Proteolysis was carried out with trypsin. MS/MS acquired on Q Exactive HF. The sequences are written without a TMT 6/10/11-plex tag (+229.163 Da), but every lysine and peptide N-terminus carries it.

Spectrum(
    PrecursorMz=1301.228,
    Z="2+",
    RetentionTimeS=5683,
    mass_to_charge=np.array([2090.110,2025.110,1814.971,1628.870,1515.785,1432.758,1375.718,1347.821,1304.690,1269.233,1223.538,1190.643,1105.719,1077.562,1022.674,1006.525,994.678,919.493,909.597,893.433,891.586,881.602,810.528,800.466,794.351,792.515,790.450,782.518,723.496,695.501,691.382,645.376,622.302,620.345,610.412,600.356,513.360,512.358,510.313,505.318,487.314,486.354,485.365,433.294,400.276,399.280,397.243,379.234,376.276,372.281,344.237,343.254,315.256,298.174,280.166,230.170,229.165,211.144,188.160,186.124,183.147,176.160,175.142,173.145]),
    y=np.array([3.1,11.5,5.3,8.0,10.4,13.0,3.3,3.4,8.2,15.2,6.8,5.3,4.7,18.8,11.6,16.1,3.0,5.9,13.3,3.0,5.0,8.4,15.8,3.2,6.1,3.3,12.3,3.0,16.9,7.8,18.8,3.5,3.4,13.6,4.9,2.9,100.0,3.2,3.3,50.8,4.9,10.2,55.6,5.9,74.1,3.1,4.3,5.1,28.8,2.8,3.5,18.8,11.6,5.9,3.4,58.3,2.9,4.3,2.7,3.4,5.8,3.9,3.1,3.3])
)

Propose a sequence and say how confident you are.
LGIPISVLM(+15.99)GANIASEVADEK (very high, 99%)

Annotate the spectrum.
internal IP 211.144, tag ion 230.170, internal PIS-H2O 280.166, internal PIS 298.174, a1 315.256, b1 343.254, a2 372.281, y1 376.276, internal PISV 397.243, b2 400.276, a3 485.365, y2 505.318, b3 513.360, b4 610.412, y3 620.345, y4 691.382, a5 695.501, b5 723.496, y5 790.450, b6-H2O 792.515, b6 810.528, a7 881.602, b7-H2O 891.586, b7 909.597, y6 919.493, y7 1006.525, b8 1022.674, y8 1077.562, b9-CH4SO 1105.719, y9 1190.643, parent-CH4SO^2 1269.233, y10 1304.690, b12-CH4SO 1347.821, y11 1375.718, y12 1432.758, y13-CH4SO 1515.785, y14-CH4SO 1628.870, y16-CH4SO 1814.971, y18-CH4SO 2025.110

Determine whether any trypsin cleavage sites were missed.
No, none.